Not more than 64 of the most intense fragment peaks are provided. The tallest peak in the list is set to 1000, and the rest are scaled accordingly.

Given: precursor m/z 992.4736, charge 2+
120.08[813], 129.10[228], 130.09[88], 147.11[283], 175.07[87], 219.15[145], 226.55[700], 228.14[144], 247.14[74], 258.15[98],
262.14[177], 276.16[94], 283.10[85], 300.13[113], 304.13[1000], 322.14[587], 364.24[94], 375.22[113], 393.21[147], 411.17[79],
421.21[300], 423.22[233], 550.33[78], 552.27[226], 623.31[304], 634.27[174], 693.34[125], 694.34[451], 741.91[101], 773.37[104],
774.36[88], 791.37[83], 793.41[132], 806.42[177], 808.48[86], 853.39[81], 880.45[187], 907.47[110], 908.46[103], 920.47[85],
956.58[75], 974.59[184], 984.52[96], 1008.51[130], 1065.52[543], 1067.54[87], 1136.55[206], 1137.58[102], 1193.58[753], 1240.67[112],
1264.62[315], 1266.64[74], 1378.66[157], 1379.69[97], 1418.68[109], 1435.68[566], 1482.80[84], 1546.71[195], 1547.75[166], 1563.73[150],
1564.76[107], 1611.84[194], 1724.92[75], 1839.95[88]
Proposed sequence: SSFVQGNAGAGTNVAAEFEK - 0.99
Modified residues: none
Precursor error: -0.4 ppm
From protein: CRISPR system Cms protein Csm2 (Ferpe_1553, H9UDM7)
Measured neutral mass: 1982.933 Da
Termini: one end was not made by the enzyme
Order taken from the database: none
Assigned peaks:
120.08[813] "imm F", 129.10[228] "y1-18", 130.09[88] "y1-17", 147.11[283] "y1", 175.07[87] "b2", 219.15[145] "int FV-28", 226.55[700] "?", 228.14[144] "int VQ", 247.14[74] "int FV", 258.15[98] "y2-18",
262.14[177] "?", 276.16[94] "y2", 283.10[85] "?", 300.13[113] "int QGN", 304.13[1000] "b3-18", 322.14[587] "b3", 364.24[94] "?", 375.22[113] "?", 393.21[147] "a4", 411.17[79] "?",
421.21[300] "b4", 423.22[233] "y3", 550.33[78] "?", 552.27[226] "y4", 623.31[304] "y5", 634.27[174] "?", 693.34[125] "?", 694.34[451] "y6", 741.91[101] "?", 773.37[104] "?",
774.36[88] "?", 791.37[83] "b8", 793.41[132] "y7", 806.42[177] "?", 808.48[86] "?", 853.39[81] "?", 880.45[187] "?", 907.47[110] "y8", 908.46[103] "?", 920.47[85] "?",
956.58[75] "?", 974.59[184] "?", 984.52[96] "?", 1008.51[130] "y9", 1065.52[543] "y10", 1067.54[87] "?", 1136.55[206] "y11", 1137.58[102] "?", 1193.58[753] "y12", 1240.67[112] "?",
1264.62[315] "y13", 1266.64[74] "?", 1378.66[157] "y14", 1379.69[97] "?", 1418.68[109] "?", 1435.68[566] "y15", 1482.80[84] "?", 1546.71[195] "y16-17", 1547.75[166] "?", 1563.73[150] "y16",
1564.76[107] "?", 1611.84[194] "?", 1724.92[75] "?", 1839.95[88] "?"

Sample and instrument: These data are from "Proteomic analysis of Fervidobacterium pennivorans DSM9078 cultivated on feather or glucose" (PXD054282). The biological material was derived from Fervidobacterium pennivorans DSM 9078. Conditions of this sample: strain: DSM 9078; genome: CP003260. Digested with trypsin. The data come from Orbitrap Exploris 480.